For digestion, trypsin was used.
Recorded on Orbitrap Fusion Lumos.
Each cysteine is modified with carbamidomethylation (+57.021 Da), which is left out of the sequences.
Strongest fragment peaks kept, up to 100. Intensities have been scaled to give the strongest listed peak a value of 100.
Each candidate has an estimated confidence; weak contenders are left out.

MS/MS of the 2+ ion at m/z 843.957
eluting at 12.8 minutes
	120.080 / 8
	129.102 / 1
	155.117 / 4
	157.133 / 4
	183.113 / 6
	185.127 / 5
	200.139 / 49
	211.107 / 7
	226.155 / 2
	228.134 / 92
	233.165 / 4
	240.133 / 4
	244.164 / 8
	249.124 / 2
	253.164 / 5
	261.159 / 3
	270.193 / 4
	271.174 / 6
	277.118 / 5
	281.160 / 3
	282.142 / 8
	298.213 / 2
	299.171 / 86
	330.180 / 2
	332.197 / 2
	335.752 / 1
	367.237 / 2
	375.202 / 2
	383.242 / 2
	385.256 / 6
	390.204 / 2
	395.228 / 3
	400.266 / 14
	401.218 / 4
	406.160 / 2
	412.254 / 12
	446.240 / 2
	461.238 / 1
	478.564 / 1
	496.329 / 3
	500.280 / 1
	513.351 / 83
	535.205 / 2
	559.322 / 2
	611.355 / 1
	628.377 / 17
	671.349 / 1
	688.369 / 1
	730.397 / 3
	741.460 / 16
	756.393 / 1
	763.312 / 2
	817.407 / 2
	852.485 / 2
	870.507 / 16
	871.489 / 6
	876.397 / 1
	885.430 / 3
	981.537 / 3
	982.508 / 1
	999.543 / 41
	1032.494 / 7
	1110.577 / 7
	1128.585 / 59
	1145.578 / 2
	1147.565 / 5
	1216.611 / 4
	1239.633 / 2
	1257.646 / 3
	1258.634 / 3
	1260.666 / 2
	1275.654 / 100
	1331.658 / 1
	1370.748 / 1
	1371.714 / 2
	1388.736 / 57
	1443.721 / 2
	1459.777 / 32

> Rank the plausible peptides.
NLALFEEELDIRPK (very strong)

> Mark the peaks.
- y10, 1275.65
- b2, 228.13
- b3, 299.17
- y4, 513.35
- y9, 1128.59
- y11, 1388.74
- a2, 200.14
- y8, 999.54
- y12, 1459.78
- y5, 628.38
- y7, 870.51
- y6, 741.46
- y3, 400.27
- b4, 412.25
- y2, 244.16
- imm(F), 120.08
- b3-NH3, 282.14
- b2-NH3, 211.11
- y9-H2O, 1110.58
- a3, 271.17
- internal FE, 277.12
- internal LA, 185.13
- internal LA-CO, 157.13
- internal LF-CO, 233.17
- internal IR, 270.19
- y10-NH3, 1258.63
- y8-H2O, 981.54
- y10-H2O, 1257.65
- y12^2+, 730.40
- internal LF, 261.16
- b3-H2O, 281.16
- b4-NH3, 395.23
- b5, 559.32
- y11-NH3, 1371.71
- internal FE-CO, 249.12
- y2-H2O, 226.16
- internal LAL, 298.21
- internal FEE, 406.16
- y7-H2O, 852.49
- internal LFE, 390.20
- y3-NH3, 383.24
- internal ALF, 332.20
- b7, 817.41
- internal FEEE, 535.21
- y5-NH3, 611.36
- b6, 688.37
- internal ALFE, 461.24
- y1-H2O, 129.10
- y8^2+, 500.28

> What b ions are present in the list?
b2, b3, b4, b5, b6 and b7.

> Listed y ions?
y2, y3, y4, y5, y6, y7, y8, y9, y10, y11 and y12.

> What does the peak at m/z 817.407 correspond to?
m/z: 817.407 | Ion: b7 | Description: the first 7 residues (NLALFEE), charge 1+

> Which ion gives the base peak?
Peak at m/z 1275.654, assigned y10: the last 10 residues (FEEELDIRPK), charge 1+.